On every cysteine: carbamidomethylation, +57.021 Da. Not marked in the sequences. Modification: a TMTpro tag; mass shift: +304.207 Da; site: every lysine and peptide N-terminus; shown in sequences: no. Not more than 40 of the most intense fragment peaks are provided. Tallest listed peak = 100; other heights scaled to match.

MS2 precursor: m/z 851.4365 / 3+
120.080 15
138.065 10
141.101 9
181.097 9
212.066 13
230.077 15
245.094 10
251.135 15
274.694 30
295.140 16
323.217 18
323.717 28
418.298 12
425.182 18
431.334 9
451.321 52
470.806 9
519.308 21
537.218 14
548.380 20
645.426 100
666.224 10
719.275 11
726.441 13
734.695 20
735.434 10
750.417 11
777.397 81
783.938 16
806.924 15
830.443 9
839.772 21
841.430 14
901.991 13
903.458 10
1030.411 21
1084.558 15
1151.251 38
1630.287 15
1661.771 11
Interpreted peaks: 451.321 is y1 +K, 548.380 is y2 +P, 274.694 is y2^2+, 645.426 is y3 +P, 323.217 is y3^2+, 519.308 is b2 +VD, 777.397 is b4 +EE, 230.077 is internal DN, 120.080 is Imm-F
Call: VDEEPTNEEDNLFAPPK (0.90)
Calculated mass: 2551.2939 Da
Precursor error: -2.4 ppm
Measured neutral mass: 2551.288 Da
Order not shown by the fragments: V1-D2, P5-A14

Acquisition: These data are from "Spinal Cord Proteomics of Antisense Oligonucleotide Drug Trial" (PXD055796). Organism(s): Homo sapiens. Sample details: run type: fraction series; material: spinal cord tissue; extract: high-pH reversed-phase peptide fraction; fraction: 43. Protein digestion was performed with trypsin. Instrument: Orbitrap Astral (fragmentation by HCD).